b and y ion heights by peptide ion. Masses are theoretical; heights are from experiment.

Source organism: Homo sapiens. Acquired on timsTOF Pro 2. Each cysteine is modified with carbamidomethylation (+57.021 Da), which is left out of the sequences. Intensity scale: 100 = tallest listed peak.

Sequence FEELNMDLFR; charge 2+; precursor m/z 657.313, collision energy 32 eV
-----
1166.551, 13 [y_9];
1139.508, 5 [b_9];
1037.508, 81 [y_8];
992.439, 3 [b_8];
908.466, 77 [y_7];
879.355, 3 [b_7];
795.382, 100 [y_6];
764.328, 6 [b_6];
681.339, 49 [y_5];
633.288, 13 [b_5];
550.298, 51 [y_4];
519.245, 16 [b_4];
435.271, 19 [y_3];
406.161, 27 [b_3];
322.187, 14 [y_2];
277.118, 47 [b_2]
-----

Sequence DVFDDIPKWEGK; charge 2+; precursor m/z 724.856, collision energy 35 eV
-----
1302.600, 8 [b_11];
1245.579, 14 [b_10];
1234.610, 15 [y_10];
1116.536, 13 [b_9];
1087.542, 14 [y_9];
972.515, 17 [y_8];
857.488, 16 [y_7];
744.404, 100 [y_6];
705.309, 14 [b_6];
647.351, 9 [y_5];
592.225, 31 [b_5];
519.256, 12 [y_4];
477.198, 27 [b_4];
362.171, 13 [b_3];
333.177, 21 [y_3];
215.103, 20 [b_2]
-----

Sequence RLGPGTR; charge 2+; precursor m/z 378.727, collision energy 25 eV
-----
600.346, 100 [y_6];
582.336, 52 [b_6];
487.262, 64 [y_5];
481.288, 26 [b_5];
430.241, 19 [y_4];
424.267, 19 [b_4];
333.188, 23 [y_3];
327.214, 39 [b_3];
270.192, 7 [b_2]
-----

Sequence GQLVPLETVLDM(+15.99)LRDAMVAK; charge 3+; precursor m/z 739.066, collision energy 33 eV
-----
1278.654, 27 [y_11];
1015.555, 27 [y_18++];
959.013, 34 [y_17++];
949.989, 30 [b_17++];
909.479, 100 [y_16++];
860.952, 38 [y_15++];
804.410, 25 [y_14++];
790.424, 28 [y_7];
737.419, 18 [b_7];
634.323, 40 [y_6];
398.240, 66 [b_4];
299.171, 99 [b_3]
-----

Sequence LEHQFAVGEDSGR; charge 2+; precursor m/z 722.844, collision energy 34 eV
-----
1202.555, 53 [y_11];
937.437, 35 [y_9];
790.369, 91 [y_8];
655.320, 49 [b_5];
620.263, 100 [y_6];
508.251, 100 [b_4]
-----

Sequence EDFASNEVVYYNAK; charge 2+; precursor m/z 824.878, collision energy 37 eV
-----
1431.606, 41 [b_12];
1317.563, 21 [b_11];
1257.611, 60 [y_11];
1186.574, 30 [y_10];
1154.500, 30 [b_10];
1099.542, 36 [y_9];
991.437, 64 [b_9];
985.499, 44 [y_8];
892.368, 49 [b_8];
856.456, 46 [y_7];
793.300, 32 [b_7];
757.388, 100 [y_6];
664.257, 45 [b_6];
658.320, 96 [y_5];
550.214, 45 [b_5];
495.256, 52 [y_4];
463.182, 48 [b_4];
392.145, 43 [b_3];
332.193, 50 [y_3];
245.077, 44 [b_2]
-----

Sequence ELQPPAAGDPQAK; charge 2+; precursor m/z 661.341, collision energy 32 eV
-----
951.489, 61 [y_10];
854.437, 100 [y_9];
757.384, 60 [y_8];
686.347, 57 [y_7];
615.310, 85 [y_6];
443.261, 36 [y_4];
371.193, 56 [b_3];
243.134, 43 [b_2]
-----

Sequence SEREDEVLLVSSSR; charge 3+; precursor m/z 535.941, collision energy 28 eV
-----
1071.532, 19 [b_9];
958.448, 81 [b_8];
860.520, 11 [y_8];
845.364, 68 [b_7];
761.452, 24 [y_7];
746.295, 44 [b_6];
648.367, 66 [y_6];
629.320, 14 [b_11++];
617.253, 10 [b_5];
536.269, 21 [b_9++];
535.283, 100 [y_5];
502.226, 11 [b_4];
479.727, 15 [b_8++];
436.215, 60 [y_4];
423.185, 22 [b_7++];
373.651, 7 [b_6++];
373.183, 3 [b_3];
349.183, 21 [y_3];
268.145, 27 [y_5++];
262.151, 9 [y_2]
-----